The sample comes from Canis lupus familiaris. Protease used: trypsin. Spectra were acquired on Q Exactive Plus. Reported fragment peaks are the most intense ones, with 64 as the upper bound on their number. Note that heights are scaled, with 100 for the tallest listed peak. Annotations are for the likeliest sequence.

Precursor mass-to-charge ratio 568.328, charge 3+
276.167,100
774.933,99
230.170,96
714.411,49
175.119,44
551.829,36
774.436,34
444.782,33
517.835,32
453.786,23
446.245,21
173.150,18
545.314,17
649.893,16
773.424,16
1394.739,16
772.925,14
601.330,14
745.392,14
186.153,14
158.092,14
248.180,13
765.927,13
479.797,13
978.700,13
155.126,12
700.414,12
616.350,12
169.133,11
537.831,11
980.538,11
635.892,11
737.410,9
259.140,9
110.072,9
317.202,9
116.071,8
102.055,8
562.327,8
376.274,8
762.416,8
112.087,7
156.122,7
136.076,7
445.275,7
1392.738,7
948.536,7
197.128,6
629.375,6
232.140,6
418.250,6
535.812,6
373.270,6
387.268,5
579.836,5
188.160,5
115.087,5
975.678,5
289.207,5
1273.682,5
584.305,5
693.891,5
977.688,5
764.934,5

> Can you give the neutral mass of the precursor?
Subtract 1.00728 from the m/z and multiply the result by 3: 1701.962 Da.

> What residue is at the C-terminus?
Arginine, symbol R.

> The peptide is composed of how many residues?
Residues: 11.

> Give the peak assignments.
y(1) +R = 175.12, y(2) +T = 276.17, y(5) +PVE = 601.33, y(6)^2 +K[TMT6plex] = 479.80, y(8)^2 +AE = 579.84, y(9)^2 +V = 629.38, y(10)^2 +E = 693.89, b(1) +[TMT6plex]-S = 317.20, b(2) +E = 446.25, b(3) +V = 545.31, b(4) +A = 616.35, b(5) +E = 745.39, b(6)^2 +K[TMT6plex] = 551.83, b(8)^2 +PV = 649.89, b(9)^2 +E = 714.41, b(10)^2 +T = 764.93, y(1)-NH3 = 158.09, y(2)-NH3 = 259.14, y(5)-NH3 = 584.31, a(1) = 289.21, a(2) = 418.25, p-H2O^3 = 562.33, imm. E = 102.06, imm. R-NH3 = 112.09, intact tag = 230.17

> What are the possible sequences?
1) [TMT6plex]-SEVAEK[TMT6plex]PVETR (99%)

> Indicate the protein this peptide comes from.
Inter-alpha-trypsin inhibitor heavy chain 4 (ITIH4, A0A8C0M760), residues 671 to 681.